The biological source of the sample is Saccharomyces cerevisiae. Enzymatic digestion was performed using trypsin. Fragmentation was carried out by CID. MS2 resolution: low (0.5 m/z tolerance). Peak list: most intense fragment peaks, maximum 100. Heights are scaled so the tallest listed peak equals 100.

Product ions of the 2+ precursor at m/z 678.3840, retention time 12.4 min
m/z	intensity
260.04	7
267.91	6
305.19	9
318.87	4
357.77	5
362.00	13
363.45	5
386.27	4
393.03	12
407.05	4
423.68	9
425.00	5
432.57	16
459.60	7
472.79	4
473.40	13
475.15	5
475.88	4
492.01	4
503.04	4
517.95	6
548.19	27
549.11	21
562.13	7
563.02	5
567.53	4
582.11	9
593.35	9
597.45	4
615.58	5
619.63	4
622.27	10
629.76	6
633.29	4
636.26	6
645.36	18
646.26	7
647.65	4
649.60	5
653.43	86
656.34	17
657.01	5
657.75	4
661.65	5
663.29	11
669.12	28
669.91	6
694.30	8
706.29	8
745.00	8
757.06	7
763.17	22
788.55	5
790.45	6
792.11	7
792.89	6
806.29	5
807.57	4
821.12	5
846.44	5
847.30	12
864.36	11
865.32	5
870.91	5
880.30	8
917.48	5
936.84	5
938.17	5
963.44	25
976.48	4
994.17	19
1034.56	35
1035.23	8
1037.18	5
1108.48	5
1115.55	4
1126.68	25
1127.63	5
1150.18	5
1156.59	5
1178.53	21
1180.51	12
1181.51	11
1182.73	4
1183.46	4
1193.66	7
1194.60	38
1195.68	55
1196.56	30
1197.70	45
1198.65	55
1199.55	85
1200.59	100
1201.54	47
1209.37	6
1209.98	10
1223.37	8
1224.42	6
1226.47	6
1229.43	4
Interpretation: [iTRAQ8plex]-GNSSLTVAFR (high, 99%)
Chemical formula: C52[13C]7H98N17[15N]O18
Monoisotopic mass: 1354.7512 Da
Mass error: +1.7 ppm
Bonds covered: 7 of 9
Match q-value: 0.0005
Protein's organism: Saccharomyces cerevisiae
What each peak is:
y3	393.03
y4	492.01
y5	593.35
y6	706.29
y8	880.30
y9	994.17
b1	362.00
b5	763.17
b6	864.36
b7	963.44
b8	1034.56
y4-NH3	475.15
b6-NH3	847.30
a4	622.27
precursor-H2O²⁺	669.12
b6+i	865.32